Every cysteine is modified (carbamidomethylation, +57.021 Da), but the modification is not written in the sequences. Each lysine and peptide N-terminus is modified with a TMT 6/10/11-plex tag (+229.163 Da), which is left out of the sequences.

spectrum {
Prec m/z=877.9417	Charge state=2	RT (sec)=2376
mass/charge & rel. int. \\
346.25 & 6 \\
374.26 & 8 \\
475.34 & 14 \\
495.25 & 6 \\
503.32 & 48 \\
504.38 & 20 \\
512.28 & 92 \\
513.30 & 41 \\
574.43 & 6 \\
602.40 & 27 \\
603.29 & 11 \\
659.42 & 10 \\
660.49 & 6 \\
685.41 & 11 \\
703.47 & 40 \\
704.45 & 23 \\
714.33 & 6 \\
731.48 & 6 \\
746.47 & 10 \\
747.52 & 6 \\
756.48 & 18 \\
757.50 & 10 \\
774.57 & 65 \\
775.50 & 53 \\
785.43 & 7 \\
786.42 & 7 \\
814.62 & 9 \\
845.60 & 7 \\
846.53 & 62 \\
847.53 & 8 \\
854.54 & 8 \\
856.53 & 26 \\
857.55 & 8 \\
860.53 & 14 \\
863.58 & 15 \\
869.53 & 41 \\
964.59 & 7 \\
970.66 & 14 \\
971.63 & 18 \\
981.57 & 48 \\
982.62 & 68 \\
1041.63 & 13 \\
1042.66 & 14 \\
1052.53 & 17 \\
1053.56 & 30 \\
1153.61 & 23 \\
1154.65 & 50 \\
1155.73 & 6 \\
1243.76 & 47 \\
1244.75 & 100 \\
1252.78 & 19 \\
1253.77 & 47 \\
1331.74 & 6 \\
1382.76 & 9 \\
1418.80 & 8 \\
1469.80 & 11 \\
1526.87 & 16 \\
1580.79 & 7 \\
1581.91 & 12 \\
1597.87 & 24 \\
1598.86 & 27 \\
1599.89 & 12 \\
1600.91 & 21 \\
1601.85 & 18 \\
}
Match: GSEVTAPVASDSSYR, 99%
Formula: C71[13C]4H120N19[15N]O28
Calculated mass: 1753.8685 Da
Error: +0.2 ppm
Share of listed intensity explained: 46%
Protein: PHD finger protein 20-like protein 1 (PHF20L1, A8MW92)
Protein positions: 480-494
Protein's organism: Homo sapiens
Stretches of unproven order: G1-S2, P7-V8, S10-D11, S12-Y14
Labelled peaks: 512.28 [y4] | 774.57 [b6] | 981.57 [y9] | 503.32 [b3] | 1243.76 [b11] | 513.30 [y4 13C] | 703.47 [b5] | 602.40 [b4] | 1153.61 [y11] | 704.45 [b5 13C] | 504.38 [b3 13C] | 1252.78 [y12] | 756.48 [b6-H2O] | 1052.53 [y10] | 970.66 [b8] | 475.34 [a3] | 1041.63 [b9] | 603.29 [b4 13C] | 685.41 [b5-H2O] | 757.50 [b6-H2O 13C] | 746.47 [a6] | 374.26 [b2] | 854.54 [b7-NH3] | 785.43 [y7] | 964.59 [y9-NH3] | 1580.79 [b14] | 574.43 [a4] | 714.33 [y6] | 346.25 [a2] | 495.25 [y4-NH3]

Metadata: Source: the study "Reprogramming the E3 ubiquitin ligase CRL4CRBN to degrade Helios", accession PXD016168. The sample was prepared from Homo sapiens. The sample: run type: fraction series; strain: Jurkat; material: cells; health: T-cell acute lymphoblastic leukemia cell line; time: 4 hours; tmt channels: vehicle (DMSO) x3, ALV1 1 µM, ALV2 1 µM; fraction: 20. The protein sample was treated with trypsin for digestion. Spectra were acquired by CID fragmentation; the instrument was Orbitrap Fusion Lumos. Fragments were measured at unit resolution, so match them within 0.5 m/z.